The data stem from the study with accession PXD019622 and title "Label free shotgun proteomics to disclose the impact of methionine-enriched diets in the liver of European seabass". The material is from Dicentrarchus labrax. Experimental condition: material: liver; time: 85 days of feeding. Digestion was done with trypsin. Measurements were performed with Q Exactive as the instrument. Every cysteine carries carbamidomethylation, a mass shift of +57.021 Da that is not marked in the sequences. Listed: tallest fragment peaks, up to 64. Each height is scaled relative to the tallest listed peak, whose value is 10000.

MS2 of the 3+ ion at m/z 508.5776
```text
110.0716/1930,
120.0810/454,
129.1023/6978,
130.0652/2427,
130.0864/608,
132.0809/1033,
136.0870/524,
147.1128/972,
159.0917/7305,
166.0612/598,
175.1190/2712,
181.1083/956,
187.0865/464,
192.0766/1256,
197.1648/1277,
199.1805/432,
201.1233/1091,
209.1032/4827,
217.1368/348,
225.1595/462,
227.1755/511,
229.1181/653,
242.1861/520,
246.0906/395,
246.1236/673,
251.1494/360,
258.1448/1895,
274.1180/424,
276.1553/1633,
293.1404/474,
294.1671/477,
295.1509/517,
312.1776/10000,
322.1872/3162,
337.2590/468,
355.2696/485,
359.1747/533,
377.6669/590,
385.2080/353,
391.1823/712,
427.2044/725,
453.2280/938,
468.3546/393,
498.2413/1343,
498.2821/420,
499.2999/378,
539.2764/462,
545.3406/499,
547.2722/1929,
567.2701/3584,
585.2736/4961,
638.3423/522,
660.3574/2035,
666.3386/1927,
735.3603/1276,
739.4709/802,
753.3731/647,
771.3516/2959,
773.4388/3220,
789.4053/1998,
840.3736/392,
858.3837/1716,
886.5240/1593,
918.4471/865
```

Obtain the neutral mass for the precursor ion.
Using (m/z − 1.00728) × 3, the mass is 1522.711 Da.

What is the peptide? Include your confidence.
AHIMNVSWSADHR (99%)

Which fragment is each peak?
110.07 is imm H, 159.09 is imm W, 175.12 is y(1), 181.11 is a(2), 209.10 is b(2), 246.09 is MN internal, 246.12 is SW-28 internal, 251.15 is HI internal, 274.12 is SW internal, 293.14 is y(5)^2, 294.17 is y(2)-18, 295.15 is y(2)-17, 312.18 is y(2), 322.19 is b(3), 359.17 is IMN internal, 377.67 is y(6)-17^2, 427.20 is y(3), 453.23 is b(4), 498.24 is y(4), 539.28 is a(5), 567.27 is b(5), 585.27 is y(5), 638.34 is a(6), 666.34 is b(6), 735.36 is b(7)-18, 753.37 is b(7), 771.35 is y(6), 840.37 is y(7)-18, 858.38 is y(7)
Likely co-fragmented peptide: KLLIGVDEK, 2+, precursor 507.81. Ions: 147.11 is y(1), 242.19 is b(2), 276.16 is y(2), 355.27 is b(3), 391.18 is y(3), 468.35 is b(4), 547.27 is y(5), 660.36 is y(6), 739.47 is b(7), 773.44 is y(7), 886.52 is y(8)